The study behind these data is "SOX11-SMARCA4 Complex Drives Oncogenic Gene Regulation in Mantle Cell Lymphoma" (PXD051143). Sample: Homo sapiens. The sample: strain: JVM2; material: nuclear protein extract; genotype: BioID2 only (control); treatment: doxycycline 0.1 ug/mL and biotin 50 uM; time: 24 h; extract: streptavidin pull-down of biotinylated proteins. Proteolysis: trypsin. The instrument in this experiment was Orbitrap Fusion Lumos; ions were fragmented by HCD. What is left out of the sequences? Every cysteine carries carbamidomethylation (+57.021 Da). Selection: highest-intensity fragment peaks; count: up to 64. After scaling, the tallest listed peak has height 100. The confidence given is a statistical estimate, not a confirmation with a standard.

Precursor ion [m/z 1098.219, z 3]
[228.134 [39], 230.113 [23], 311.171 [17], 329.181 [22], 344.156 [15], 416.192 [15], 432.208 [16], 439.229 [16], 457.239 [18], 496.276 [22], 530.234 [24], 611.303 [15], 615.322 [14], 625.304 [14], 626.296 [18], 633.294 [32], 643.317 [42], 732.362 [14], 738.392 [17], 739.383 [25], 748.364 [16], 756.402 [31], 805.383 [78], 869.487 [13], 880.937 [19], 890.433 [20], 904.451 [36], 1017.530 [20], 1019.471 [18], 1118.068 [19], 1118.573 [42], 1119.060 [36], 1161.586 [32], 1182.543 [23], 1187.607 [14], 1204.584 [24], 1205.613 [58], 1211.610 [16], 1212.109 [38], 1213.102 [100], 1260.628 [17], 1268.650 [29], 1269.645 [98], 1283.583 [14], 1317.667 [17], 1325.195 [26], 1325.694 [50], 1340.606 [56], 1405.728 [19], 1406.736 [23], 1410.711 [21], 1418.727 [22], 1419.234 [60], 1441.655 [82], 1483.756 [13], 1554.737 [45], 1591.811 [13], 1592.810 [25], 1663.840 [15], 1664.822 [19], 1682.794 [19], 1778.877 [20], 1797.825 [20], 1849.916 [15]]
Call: INTQWLLTSGTTEANAWK[+72.0211]STLVGHDTFTK
Estimated confidence: 0.75
Other possibilities: something unlisted [0.25]
Observed mass: 3291.635 Da
Assignments: y4 = 496.28 | y5 = 611.30 | y6 = 748.36 | y7 = 805.38 | y8 = 904.45 | y9 = 1017.53 | y10 = 1118.57 | y11 = 1205.61 | y12 = 1405.73 | y13 = 1591.81 | b2 = 228.13 | b3 = 329.18 | b4 = 457.24 | b5 = 643.32 | b6 = 756.40 | b7 = 869.49 | y11-H2O = 1187.61 | b3-H2O = 311.17 | b4-H2O = 439.23 | b5-H2O = 625.30 | b5-NH3 = 626.30 | b6-H2O = 738.39 | b6-NH3 = 739.38 | a5 = 615.32 | internal-NTQ = 344.16 | internal-TQW = 416.19 | internal-NTQW = 530.23 | y12+i = 1406.74